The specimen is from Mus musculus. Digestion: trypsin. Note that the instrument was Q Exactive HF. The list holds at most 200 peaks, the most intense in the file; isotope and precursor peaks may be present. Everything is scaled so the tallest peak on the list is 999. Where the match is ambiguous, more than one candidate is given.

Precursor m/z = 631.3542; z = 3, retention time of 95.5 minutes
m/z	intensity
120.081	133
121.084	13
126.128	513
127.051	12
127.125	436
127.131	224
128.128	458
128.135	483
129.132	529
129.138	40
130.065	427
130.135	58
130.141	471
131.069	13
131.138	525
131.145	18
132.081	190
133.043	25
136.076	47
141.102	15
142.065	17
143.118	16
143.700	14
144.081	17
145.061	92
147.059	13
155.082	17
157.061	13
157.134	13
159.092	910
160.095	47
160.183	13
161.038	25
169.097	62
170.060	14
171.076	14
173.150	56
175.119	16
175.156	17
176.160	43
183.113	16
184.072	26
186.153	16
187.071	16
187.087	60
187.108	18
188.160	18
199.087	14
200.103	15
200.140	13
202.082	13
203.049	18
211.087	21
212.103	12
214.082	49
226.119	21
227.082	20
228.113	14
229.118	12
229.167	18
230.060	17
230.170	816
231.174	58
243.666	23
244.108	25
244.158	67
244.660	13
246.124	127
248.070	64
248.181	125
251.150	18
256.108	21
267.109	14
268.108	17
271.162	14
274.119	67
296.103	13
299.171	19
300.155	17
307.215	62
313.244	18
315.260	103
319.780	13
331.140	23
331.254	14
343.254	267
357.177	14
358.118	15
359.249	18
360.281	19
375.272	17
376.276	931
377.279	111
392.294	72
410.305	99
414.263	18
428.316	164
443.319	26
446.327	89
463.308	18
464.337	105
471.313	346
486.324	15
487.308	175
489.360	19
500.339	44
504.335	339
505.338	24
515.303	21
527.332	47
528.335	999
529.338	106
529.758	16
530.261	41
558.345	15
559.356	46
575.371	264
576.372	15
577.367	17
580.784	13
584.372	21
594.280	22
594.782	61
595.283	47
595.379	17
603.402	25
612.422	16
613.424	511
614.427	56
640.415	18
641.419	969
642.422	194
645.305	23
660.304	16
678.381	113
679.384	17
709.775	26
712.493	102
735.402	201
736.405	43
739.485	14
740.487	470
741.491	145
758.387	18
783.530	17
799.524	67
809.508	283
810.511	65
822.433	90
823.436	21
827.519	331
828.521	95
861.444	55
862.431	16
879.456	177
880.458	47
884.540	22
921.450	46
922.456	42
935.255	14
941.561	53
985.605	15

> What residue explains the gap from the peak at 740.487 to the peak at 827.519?
A difference of 87.032 is observed; it matches serine (S), residue mass 87.032.

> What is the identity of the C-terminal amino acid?
Residue: lysine (K).

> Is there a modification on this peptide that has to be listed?
Yes, modified as follows: a TMT 6/10/11-plex tag on the N-terminus and a TMT 6/10/11-plex tag on K14.

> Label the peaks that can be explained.
  126.13 reporter ion
  127.05 int GS-H2O
  127.13 reporter ion
  127.13 reporter ion
  128.13 reporter ion
  128.14 reporter ion
  129.13 reporter ion
  129.14 reporter ion
  130.14 reporter ion
  130.14 reporter ion
  131.14 reporter ion
  131.15 reporter ion
  133.04 int GC-CO
  145.06 int GS
  159.09 imm(W)
  160.10 imm(W) M+1
  161.04 int GC
  169.10 int VS-H2O
  184.07 int GSG-H2O
  187.11 int VS
  200.10 int AQ
  202.08 int GSG
  230.06 int SGC-H2O
  230.17 tag ion
  231.17 tag ion M+1
  244.11 int WG
  244.16 y2-NH3^2
  244.66 y2-NH3^2 M+1
  246.12 int SW-CO
  248.07 int SGC
  256.11 int SW-H2O
  274.12 int SW
  299.17 int QGI
  315.26 a1
  331.14 int SWG
  343.25 b1
  359.25 y1-NH3
  376.28 y1
  377.28 y1 M+1
  443.32 a2
  471.31 b2
  486.32 y2-H2O
  487.31 y2-NH3
  500.34 a3
  504.34 y2
  505.34 y2 M+1
  528.34 b3
  529.34 b3 M+1
  558.35 y3-NH3
  575.37 y3
  576.37 y3 M+1
  613.42 a4
  614.43 a4 M+1
  641.42 b4
  642.42 b4 M+1
  678.38 y4
  679.38 y4 M+1
  712.49 a5
  735.40 y5
  736.41 y5 M+1
  740.49 b5
  741.49 b5 M+1
  799.52 a6
  809.51 b6-H2O
  810.51 b6-H2O M+1
  822.43 y6
  823.44 y6 M+1
  827.52 b6
  828.52 b6 M+1
  861.44 y7-H2O
  862.43 y7-NH3
  879.46 y7
  880.46 y7 M+1

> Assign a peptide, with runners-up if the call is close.
(tmt)-LQGIVSWGSGCAQK(tmt)
How sure: 0.99

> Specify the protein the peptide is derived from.
Serine protease 1 (PRSS1, P00760, Bos taurus), residues 210 to 223.

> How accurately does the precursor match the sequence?
The m/z calculates to 631.3537, so the error is +0.9 ppm.

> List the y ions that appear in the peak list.
y1, y2, y3, y4, y5, y6 and y7.